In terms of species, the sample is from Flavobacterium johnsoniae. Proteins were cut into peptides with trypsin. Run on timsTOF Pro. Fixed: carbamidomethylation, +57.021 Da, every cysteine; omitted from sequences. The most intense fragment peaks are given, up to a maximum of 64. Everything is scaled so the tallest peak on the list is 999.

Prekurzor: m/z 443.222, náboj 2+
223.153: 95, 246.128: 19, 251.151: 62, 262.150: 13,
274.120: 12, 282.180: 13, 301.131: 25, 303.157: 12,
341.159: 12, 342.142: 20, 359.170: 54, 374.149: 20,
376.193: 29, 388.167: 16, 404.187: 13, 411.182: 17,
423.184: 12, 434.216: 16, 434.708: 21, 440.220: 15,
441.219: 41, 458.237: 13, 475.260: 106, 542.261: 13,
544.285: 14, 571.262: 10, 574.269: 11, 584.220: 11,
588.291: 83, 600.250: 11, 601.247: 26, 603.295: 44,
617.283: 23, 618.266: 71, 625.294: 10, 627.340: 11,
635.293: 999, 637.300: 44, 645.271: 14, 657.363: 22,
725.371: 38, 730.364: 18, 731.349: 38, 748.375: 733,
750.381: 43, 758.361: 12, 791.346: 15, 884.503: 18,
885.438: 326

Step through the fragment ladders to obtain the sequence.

The uncharged mass of the precursor at m/z 443.222 (2+) is 884.429 Da.

y fragments, read from the C-terminus, starting with one water and one proton (19.018):
y2 262.150: +243.132 = a gap consistent with D + K, or R + S
y3 376.193: +114.043 = N
y4 475.260: +99.067 = V
y5 635.293: +160.033 = C(+57.02)
y6 748.375: +113.082 = L/I
What remains between the final y ion and the whole peptide (MH+)? 137.06 = H

b-ion series, N-terminus onward, starting at 1.007 (a proton):
b2 251.151: +250.144 = a gap consistent with H + L/I
b3 411.182: +160.031 = C(+57.02)

Combined: HLCVN<gap 243.132>. These steps give only the mass of each gap. I and L are not distinguished.

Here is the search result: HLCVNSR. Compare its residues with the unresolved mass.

243.132: SR, 243.133 by calculation
Its calculated mass is 884.429 Da, and the precursor gives 884.429.

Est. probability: 0.99
Ion assignments: a2 at 223.153; internal-LC-28 at 246.128; b2 at 251.151; y2 at 262.150; internal-LC at 274.120; y3-17 at 359.170; internal-CVN at 374.149; y3 at 376.193; b3 at 411.182; precursor-18(2+) at 434.216; precursor-17(2+) at 434.708; y4-17 at 458.237; y4 at 475.260; y5-18 at 617.283; y5-17 at 618.266; y5 at 635.293; y6-18 at 730.364; y6-17 at 731.349; y6 at 748.375; precursor at 885.438